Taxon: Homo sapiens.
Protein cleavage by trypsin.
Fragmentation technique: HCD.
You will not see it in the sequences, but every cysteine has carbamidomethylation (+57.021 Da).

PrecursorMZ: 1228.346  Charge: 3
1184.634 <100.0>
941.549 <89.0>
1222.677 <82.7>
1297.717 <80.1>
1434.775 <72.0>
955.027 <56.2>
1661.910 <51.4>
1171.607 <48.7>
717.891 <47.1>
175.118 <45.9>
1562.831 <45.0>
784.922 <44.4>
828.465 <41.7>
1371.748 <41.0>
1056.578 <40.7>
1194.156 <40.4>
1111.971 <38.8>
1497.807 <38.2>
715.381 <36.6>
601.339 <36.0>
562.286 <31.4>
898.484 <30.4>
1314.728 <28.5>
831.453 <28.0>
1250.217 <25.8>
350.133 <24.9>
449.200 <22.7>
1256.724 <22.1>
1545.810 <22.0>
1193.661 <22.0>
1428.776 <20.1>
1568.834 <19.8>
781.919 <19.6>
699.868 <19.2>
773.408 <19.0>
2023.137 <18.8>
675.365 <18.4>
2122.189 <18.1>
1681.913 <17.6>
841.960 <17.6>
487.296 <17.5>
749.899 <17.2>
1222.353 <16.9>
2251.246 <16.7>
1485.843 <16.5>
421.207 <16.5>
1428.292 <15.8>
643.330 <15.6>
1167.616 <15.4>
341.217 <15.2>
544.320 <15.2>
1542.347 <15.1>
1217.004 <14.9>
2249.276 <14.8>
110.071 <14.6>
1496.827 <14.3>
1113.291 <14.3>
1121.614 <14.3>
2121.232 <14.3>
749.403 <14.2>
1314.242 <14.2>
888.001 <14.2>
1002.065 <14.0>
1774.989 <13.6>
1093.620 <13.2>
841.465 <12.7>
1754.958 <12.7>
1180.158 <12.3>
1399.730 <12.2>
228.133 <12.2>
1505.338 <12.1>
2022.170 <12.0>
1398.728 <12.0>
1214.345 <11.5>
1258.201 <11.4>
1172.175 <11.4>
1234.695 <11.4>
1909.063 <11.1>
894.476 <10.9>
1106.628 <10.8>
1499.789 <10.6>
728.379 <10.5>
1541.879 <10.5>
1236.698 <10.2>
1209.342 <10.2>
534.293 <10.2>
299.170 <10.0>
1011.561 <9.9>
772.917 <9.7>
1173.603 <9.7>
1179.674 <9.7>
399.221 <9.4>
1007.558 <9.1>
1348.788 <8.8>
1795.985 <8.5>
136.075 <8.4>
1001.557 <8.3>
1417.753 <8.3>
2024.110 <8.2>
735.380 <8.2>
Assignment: YADVIIPRGADNLVAINLIVQHIQDILNGGPSKR
Confidence: almost certain, 99%
Modified residues: none; Calculated mass: 3682.0319 Da; Cleavages seen: 26 of 33; Neutral mass: 3682.016 Da; Stretches of unproven order: Y1-D3, P7-A10, P31-K33
Annotation:
mz,ion
1184.63,y11
941.55,y9
1222.68,precursor-NH3³⁺
1297.72,y12
1434.78,y13
955.03,b18²⁺
1661.91,y15
1171.61,b11
717.89,y13²⁺
175.12,y1
1562.83,y14
784.92,b15²⁺
828.47,y8
1371.75,b25²⁺
1056.58,b10
1194.16,b22²⁺ iso1
1111.97,y31³⁺
1497.81,b14
715.38,y7
601.34,y6
562.29,b5
898.48,b17²⁺
831.45,y15²⁺
1250.22,b23²⁺
350.13,b3
449.20,b4
1256.72,y23²⁺
1545.81,y14-NH3
1193.66,b22²⁺
1568.83,b15
781.92,y14²⁺
699.87,b13²⁺
773.41,y14-NH3²⁺
675.37,b6
1681.91,b16
841.96,b16²⁺ iso1
487.30,y4
749.90,b14²⁺ iso1
1222.35,precursor-H2O³⁺
421.21,a4
1428.29,b26²⁺
643.33,b12²⁺
1167.62,y11-NH3
341.22,INL internal
544.32,y5
2249.28,b21
110.07,imm(H)
749.40,b14²⁺
1314.24,b24²⁺
888.00,y16²⁺
1002.07,y18²⁺ iso1
1774.99,y16
1093.62,y20²⁺
841.47,b16²⁺
1754.96,b33²⁺
1399.73,b13 iso1
228.13,NL internal
1398.73,b13
1909.06,b18
534.29,a5
299.17,AIN internal
1011.56,b19²⁺
772.92,y14-H2O²⁺
399.22,ADVI internal
1795.99,b17
136.08,imm(Y)
1001.56,y18²⁺
1417.75,y13-NH3